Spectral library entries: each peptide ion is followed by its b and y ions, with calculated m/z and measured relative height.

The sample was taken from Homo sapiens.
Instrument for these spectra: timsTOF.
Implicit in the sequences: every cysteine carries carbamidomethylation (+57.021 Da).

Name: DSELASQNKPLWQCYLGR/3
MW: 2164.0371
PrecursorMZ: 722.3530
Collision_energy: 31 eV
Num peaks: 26
332.109 39 b3
334.663 21 y5++
398.692 19 y6++
445.193 30 b4
508.288 7 y4
516.230 51 b5
592.301 24 b11++
596.800 24 y9++
603.262 29 b6
660.848 28 y10++
668.318 26 y5
717.869 20 y11++
731.321 15 b7
749.370 16 b13++
781.898 24 y12++
796.377 11 y6
825.414 100 y13++
860.933 29 y14++
917.475 22 y15++
973.458 22 b9
981.996 11 y16++
982.456 8 y7
1183.595 10 b11
1192.593 11 y9
1434.731 12 y11
1497.733 18 b13

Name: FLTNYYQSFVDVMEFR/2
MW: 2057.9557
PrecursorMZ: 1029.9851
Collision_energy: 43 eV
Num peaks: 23
261.160 57 b2
322.187 30 y2
362.207 80 b3
451.230 47 y3
476.250 28 b4
582.270 80 y4
639.314 51 b5
681.339 39 y5
796.366 93 y6
802.377 33 b6
895.434 64 y7
930.436 25 b7
1017.468 31 b8
1042.503 100 y8
1129.535 44 y9
1164.536 30 b9
1257.593 98 y10
1263.604 35 b10
1378.631 46 b11
1420.657 55 y11
1477.700 65 b12
1583.720 46 y12
1697.763 38 y13

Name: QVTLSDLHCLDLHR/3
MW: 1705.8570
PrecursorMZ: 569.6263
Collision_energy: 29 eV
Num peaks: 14
228.134 52 b2
425.262 36 y3
475.735 61 y7++
532.277 86 y8++
540.289 41 y4
589.790 44 y9++
633.306 66 y10++
653.373 18 y5
689.848 45 y11++
740.372 25 y12++
789.906 54 y13++
813.404 100 y6
950.463 30 y7
1063.547 27 y8